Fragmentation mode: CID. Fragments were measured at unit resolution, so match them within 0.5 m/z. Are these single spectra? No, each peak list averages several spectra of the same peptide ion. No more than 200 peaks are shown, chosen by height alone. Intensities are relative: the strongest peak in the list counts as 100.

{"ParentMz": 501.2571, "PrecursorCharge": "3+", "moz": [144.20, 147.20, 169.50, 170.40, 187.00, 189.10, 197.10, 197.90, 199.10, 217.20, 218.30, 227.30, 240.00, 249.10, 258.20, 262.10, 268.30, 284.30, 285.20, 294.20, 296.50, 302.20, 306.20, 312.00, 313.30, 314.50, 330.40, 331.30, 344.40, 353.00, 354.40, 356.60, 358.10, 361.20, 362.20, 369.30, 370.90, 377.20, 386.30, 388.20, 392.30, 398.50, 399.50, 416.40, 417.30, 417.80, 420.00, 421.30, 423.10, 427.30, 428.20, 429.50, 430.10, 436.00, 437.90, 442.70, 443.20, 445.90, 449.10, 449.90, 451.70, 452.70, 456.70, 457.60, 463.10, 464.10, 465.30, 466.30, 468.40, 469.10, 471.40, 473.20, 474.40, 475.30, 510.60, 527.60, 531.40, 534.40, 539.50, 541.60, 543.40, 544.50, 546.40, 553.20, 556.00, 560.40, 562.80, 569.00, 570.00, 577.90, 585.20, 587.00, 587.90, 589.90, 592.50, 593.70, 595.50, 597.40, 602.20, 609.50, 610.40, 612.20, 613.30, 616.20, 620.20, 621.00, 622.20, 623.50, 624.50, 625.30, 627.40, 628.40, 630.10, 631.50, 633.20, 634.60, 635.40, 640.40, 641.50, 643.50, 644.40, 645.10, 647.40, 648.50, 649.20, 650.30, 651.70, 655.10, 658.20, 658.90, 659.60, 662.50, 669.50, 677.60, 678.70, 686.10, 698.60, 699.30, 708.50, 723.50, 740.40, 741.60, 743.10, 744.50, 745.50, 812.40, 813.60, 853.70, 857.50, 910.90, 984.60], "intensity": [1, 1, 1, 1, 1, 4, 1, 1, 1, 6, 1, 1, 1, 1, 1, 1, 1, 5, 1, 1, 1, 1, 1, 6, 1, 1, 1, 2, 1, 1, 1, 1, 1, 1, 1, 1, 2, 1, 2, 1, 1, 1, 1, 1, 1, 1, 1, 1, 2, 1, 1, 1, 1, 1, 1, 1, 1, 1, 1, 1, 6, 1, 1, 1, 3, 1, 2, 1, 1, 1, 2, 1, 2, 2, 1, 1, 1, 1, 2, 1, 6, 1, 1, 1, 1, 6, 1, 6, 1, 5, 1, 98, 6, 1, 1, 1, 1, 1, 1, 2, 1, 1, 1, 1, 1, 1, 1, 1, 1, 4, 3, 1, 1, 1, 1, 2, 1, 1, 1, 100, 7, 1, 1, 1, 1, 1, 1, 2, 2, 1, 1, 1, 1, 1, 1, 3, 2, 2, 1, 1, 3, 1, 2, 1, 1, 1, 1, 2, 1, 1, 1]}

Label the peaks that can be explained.
627.40  y5
740.40  y6
543.40  y9^2
587.00  y10^2
643.50  y11^2
463.10  y12^3
217.20  b2
577.90  y10-H2O^2
634.60  y11-H2O^2
189.10  a2
628.40  y5 13C
741.60  y6 13C

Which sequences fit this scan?
1. DTISTMLLEHVDK: secure

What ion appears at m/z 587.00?
Identity of m/z 587.00: y10^2 - the last 10 residues (STMLLEHVDK), charge 2+.

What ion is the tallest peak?
At m/z 643.50 the ion is y11^2, which denotes the last 11 residues (ISTMLLEHVDK), charge 2+.

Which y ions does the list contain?
y5, y6, y9, y10, y11 and y12.

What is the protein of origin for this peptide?
V-type proton ATPase subunit H (vma13, O14265), residues 283 to 295.